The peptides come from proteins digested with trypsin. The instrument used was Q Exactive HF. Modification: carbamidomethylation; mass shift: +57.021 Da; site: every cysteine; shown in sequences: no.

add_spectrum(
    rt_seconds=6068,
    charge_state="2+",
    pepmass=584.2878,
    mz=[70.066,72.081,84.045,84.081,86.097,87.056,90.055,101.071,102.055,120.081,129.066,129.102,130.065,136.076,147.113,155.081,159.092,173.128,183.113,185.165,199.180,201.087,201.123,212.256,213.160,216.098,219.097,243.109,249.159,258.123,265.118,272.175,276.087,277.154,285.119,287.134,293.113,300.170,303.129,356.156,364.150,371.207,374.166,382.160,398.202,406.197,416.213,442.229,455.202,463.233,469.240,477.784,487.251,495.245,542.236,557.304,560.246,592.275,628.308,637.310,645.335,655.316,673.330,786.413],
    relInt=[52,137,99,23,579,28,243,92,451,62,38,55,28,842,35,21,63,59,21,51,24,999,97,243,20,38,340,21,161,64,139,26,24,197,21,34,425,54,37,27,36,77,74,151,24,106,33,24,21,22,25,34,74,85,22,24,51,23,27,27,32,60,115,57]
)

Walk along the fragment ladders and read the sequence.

From precursor m/z 584.2878 and charge 2+, the neutral mass comes to 1166.561 Da.

y series, read from the C-terminus, starting from water plus a proton (19.018):
y1 90.055: +71.037 = A
y2 219.097: +129.042 = E
y3 382.160: +163.063 = Y
y4 495.245: +113.085 = L/I
From the last y ion up to MH+: 672.32 = an unread stretch

Take a proton (1.007) as the start and read the b series from the N-terminus:
b2 201.123: +200.116 = a gap consistent with L/I + S, or T + V
b4 416.213: +215.090 = a gap consistent with N + T, or Q + S
b5 487.251: +71.038 = A
b6 673.330: +186.079 = W
b7 786.413: +113.083 = L/I
From: last b ion; to: whole peptide (MH+ - H2O); difference: 363.14 = an unread stretch

Partial sequence: [200.116][215.090]AWLYEA. I and L are not distinguished.

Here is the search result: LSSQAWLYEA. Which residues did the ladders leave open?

200.116 = LS (calculated 200.116)
215.090 = SQ (calculated 215.091)
Total: 1166.561 Da calculated, 1166.561 Da from the precursor.

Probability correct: 99%
Peaks accounted for: 84.045 imm. E-H2O, 86.097 imm. L/I, 90.055 y1, 101.071 imm. Q, 102.055 imm. E, 136.076 imm. Y, 159.092 imm. W, 173.128 a2, 183.113 b2-H2O, 201.087 y2-H2O, 201.123 b2, 216.098 internal-SQ, 219.097 y2, 249.159 internal-LY-CO, 258.123 internal-AW, 265.118 internal-YE-CO, 272.175 internal-WL-CO, 277.154 internal-LY, 285.119 internal-SSQ-H2O, 287.134 internal-SQA, 293.113 internal-YE, 300.170 internal-WL, 303.129 internal-SSQ, 364.150 y3-H2O, 371.207 internal-AWL, 374.166 internal-SSQA, 382.160 y3, 398.202 b4-H2O, 406.197 internal-LYE, 416.213 b4, 463.233 internal-WLY, 469.240 b5-H2O, 487.251 b5, 495.245 y4, 592.275 internal-WLYE, 645.335 a6, 655.316 b6-H2O, 673.330 b6, 786.413 b7